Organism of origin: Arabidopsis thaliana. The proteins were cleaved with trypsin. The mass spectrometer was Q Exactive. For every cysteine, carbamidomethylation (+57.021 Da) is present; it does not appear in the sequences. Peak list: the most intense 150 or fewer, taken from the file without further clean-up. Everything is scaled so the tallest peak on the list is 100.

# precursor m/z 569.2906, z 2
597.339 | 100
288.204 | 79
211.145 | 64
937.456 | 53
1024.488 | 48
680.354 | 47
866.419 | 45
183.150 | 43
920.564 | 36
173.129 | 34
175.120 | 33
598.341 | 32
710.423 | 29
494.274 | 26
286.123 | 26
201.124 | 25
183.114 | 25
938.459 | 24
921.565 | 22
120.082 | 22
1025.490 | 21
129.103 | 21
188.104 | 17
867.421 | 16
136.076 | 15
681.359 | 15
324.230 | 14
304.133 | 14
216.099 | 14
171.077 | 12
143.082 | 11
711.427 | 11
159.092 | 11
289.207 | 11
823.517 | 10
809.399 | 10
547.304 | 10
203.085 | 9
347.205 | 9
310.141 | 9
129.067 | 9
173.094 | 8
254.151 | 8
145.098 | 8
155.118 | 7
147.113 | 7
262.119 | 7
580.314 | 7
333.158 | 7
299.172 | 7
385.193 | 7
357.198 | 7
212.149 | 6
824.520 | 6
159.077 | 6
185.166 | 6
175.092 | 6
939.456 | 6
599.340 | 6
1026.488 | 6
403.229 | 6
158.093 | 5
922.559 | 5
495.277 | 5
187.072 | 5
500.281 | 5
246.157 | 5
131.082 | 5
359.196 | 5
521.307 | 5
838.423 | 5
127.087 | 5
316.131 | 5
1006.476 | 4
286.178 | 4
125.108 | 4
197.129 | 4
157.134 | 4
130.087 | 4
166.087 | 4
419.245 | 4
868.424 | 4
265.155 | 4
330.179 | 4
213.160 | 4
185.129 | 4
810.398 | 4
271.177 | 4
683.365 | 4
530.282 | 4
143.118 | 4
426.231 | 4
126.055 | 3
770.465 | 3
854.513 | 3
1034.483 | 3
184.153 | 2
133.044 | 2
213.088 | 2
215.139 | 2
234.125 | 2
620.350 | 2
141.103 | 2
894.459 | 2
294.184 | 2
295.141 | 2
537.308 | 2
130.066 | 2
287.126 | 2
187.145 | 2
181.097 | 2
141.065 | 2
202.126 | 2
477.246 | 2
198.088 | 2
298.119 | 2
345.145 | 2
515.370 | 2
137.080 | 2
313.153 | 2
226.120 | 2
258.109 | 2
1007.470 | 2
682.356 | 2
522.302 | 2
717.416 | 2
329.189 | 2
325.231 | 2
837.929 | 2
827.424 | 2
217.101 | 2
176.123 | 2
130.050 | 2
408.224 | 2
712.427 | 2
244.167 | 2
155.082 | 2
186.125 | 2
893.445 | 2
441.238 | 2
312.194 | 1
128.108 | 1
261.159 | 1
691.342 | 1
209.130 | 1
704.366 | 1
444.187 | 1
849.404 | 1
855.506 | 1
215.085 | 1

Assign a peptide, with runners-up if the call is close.
LSAGEWFTAR (0.99)

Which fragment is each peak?
175.120 -> y1+, 246.157 -> y2+, 347.205 -> y3+, 494.274 -> y4+, 680.354 -> y5+, 809.399 -> y6+, 866.419 -> y7+, 937.456 -> y8+, 1024.488 -> y9+, 201.124 -> b2+, 158.093 -> y1-NH3+, 330.179 -> y3-NH3+, 477.246 -> y4-NH3+, 1006.476 -> y9-H2O+, 183.114 -> b2-H2O+, 254.151 -> b3-H2O+, 173.129 -> a2+, 244.167 -> a3+, 198.088 -> SAG-H2O internal, 216.099 -> SAG internal, 258.109 -> AGE internal, 444.187 -> AGEW internal, 120.082 -> imm F, 159.092 -> imm W, 176.123 -> y1+ isotope, 202.126 -> b2+ isotope, 217.101 -> SAG internal isotope, 495.277 -> y4+ isotope, 681.359 -> y5+ isotope, 682.356 -> y5+ 2nd isotope, 810.398 -> y6+ isotope, 867.421 -> y7+ isotope, 868.424 -> y7+ 2nd isotope, 938.459 -> y8+ isotope, 939.456 -> y8+ 2nd isotope, 1025.490 -> y9+ isotope, 1026.488 -> y9+ 2nd isotope